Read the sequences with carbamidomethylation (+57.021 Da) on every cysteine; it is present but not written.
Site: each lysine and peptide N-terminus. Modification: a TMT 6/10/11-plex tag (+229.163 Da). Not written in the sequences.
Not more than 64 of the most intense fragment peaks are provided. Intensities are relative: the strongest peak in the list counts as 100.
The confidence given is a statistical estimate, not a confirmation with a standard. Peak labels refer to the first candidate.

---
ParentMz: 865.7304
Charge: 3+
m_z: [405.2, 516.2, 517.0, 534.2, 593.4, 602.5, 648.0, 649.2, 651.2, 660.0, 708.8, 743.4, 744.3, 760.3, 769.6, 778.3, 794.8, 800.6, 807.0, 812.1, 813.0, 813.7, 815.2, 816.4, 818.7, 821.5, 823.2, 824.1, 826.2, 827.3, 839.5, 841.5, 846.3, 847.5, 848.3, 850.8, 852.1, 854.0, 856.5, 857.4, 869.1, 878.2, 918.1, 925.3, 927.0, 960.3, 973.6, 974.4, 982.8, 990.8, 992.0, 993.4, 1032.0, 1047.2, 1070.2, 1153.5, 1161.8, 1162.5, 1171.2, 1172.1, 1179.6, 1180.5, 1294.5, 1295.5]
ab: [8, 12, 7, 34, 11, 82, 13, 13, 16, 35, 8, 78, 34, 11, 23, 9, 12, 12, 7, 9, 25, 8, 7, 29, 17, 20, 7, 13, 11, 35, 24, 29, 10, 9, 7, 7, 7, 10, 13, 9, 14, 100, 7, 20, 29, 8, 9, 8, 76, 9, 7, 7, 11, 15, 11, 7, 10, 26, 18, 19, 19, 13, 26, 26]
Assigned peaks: 405.2: y3, 516.2: y4-H2O, 534.2: y4, 602.5: y10-H3PO4^2, 648.0: b10^2, 649.2: y5, 651.2: y10^2, 660.0: y11-H3PO4^2, 708.8: y11^2, 743.4: b5, 744.3: b5 M+1, 760.3: y6-H2O or b12-H2O^2, 769.6: b12^2, 778.3: y6, 821.5: y14-H3PO4^2, 826.2: b13^2, 856.5: b6, 857.4: b6 M+1, 878.2: y15-H3PO4^2, 918.1: y15-H2O^2, 927.0: y15^2, 960.3: y8-H3PO4, 982.8: b16-H3PO4^2, 993.4: b7, 1032.0: b16^2, 1047.2: b17-H3PO4^2, 1070.2: y19-H3PO4^2, 1179.6: b9, 1180.5: b9 M+1, 1294.5: b10, 1295.5: b10 M+1
Suggested sequence: EAVVDLHADDSRIS(+79.97)EDETER [likely]; EAVVDLHADDS(+79.97)RISEDETER [unlikely]
The doubt is over which residue is modified.
Protein match: Apoptotic chromatin condensation inducer in the nucleus (ACIN1, Q9UKV3)
Residues: 885-904
Measured neutral mass: 2594.169 Da

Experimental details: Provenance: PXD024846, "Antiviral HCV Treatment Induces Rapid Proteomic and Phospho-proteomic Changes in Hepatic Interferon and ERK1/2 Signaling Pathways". The sample material stems from Homo sapiens. The sample: material: liver biopsy; clinical group: chronic hepatitis C virus infection; treatment: before and after direct-acting antiviral therapy mixed in TMT plex. The spectra were recorded on Orbitrap Fusion. MS2 resolution: low (0.5 m/z tolerance).